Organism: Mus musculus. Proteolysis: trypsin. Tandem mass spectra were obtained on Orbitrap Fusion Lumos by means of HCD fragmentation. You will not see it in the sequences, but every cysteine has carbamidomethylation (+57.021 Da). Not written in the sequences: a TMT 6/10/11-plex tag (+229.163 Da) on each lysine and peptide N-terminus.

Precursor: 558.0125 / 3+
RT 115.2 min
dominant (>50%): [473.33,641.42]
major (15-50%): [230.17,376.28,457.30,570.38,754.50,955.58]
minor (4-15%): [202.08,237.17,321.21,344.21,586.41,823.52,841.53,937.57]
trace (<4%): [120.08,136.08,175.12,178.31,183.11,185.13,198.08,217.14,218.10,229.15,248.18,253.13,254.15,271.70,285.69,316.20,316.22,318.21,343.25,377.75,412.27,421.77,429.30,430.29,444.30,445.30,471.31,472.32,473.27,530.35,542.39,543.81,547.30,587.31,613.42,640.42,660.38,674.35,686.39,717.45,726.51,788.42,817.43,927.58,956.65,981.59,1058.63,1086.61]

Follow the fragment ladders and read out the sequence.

With m/z 558.0125 and charge 3+, the precursor has a neutral mass of 1671.016 Da.

y ladder from the C-terminus, baseline water + proton = 19.018:
y1 376.28: +357.26 = K(+229.16)
y2 473.33: +97.05 = P
y3 586.41: +113.08 = L/I
y4 717.45: +131.04 = M
What is left from the last y ion to MH+: 954.57 = an open gap

b series, read from the N-terminus, starting from a proton (1.007):
b1 344.21: +343.20 = N with the terminal +229.16
b2 457.30: +113.09 = L/I
b3 570.38: +113.08 = L/I
b4 641.42: +71.04 = A
b5 754.50: +113.08 = L/I
b6 841.53: +87.03 = S
b7 955.58: +114.05 = N
b8 1086.61: +131.03 = M
What remains between the final b ion and the whole peptide (MH+, less water)? 567.40 = an open gap

The matched peptide is NLIALSNMLPK, calculated mass 1671.016 Da. Caveat: nothing in these steps tells L from I.

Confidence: 99%
Marked peaks: 376.28: y1, 473.33: y2, 237.17: y2^2, 586.41: y3, 717.45: y4, 344.21: b1, 457.30: b2, 570.38: b3, 641.42: b4, 754.50: b5, 841.53: b6, 955.58: b7, 1086.61: b8, 823.52: b6-H2O, 937.57: b7-H2O, 316.22: a1, 429.30: a2, 542.39: a3, 613.42: a4, 726.51: a5, 927.58: a7, 1058.63: a8, 185.13: int IA, 202.08: int SN, 230.17: intact tag